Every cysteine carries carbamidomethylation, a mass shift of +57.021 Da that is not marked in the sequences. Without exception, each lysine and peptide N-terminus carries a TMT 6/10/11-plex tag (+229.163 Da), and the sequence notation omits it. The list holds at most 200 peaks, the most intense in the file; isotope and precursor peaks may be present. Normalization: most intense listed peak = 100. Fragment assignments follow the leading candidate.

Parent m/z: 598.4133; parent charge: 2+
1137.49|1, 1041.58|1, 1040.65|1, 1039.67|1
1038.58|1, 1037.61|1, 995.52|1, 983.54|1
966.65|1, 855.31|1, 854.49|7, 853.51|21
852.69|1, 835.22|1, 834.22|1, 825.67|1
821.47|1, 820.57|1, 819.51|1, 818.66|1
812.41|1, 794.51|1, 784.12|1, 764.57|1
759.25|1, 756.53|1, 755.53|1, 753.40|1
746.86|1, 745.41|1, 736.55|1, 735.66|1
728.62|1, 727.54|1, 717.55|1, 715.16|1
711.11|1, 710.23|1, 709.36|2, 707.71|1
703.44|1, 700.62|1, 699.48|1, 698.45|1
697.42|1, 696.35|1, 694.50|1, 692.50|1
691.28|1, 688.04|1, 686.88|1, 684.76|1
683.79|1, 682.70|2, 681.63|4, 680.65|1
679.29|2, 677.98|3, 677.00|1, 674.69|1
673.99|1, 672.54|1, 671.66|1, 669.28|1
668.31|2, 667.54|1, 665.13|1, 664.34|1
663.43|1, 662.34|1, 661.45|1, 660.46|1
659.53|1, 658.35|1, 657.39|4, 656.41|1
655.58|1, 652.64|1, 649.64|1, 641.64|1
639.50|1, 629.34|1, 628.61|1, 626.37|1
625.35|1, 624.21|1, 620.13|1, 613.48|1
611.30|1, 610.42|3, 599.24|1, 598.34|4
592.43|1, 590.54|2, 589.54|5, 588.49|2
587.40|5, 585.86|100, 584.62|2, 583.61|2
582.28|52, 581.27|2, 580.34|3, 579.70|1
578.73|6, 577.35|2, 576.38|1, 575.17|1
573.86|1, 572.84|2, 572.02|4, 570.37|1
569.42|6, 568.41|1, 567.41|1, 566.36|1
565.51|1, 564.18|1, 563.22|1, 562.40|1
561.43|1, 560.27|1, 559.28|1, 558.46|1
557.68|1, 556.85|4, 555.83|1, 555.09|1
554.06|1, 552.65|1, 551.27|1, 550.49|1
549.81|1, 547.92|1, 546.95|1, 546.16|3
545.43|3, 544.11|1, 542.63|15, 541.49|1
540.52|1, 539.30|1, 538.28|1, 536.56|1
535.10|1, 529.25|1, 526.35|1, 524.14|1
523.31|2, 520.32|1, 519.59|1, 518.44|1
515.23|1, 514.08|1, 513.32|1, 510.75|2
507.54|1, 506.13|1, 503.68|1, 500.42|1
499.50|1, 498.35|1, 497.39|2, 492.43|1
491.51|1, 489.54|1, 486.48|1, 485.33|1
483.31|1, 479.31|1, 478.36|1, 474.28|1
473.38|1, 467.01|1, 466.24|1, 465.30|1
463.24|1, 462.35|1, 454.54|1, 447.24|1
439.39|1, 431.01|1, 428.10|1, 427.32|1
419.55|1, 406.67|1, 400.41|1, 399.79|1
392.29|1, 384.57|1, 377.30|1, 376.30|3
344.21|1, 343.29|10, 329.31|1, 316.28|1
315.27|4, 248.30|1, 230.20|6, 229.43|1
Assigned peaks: 376.30 [y1], 853.51 [y6], 343.29 [b1], 610.42 [b4], 569.42 [y3-17], 315.27 [a1], 589.54 [precursor-18^2], 377.30 [y1 M+1], 570.37 [y3-17 M+1], 611.30 [b4 M+1], 854.49 [y6 M+1]
Assignment: LPGIPIK (0.85)
PTMs: only the fixed ones | Theoretical neutral mass: 1194.8106 Da | Mass error: +1.2 ppm | Cleavages seen: 3 of 6 | From protein: Polyribonucleotide nucleotidyltransferase 1, mitochondrial (PNPT1, Q8TCS8) | Position in protein: 563-569 | Order taken from the database: P2-I4, P5-I6

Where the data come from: Origin (species): Homo sapiens. Sample details: strain: OCI-AML3; material: cells. Cleaved with trypsin. Fragmentation | CID. Fragment tolerance: 0.5 m/z.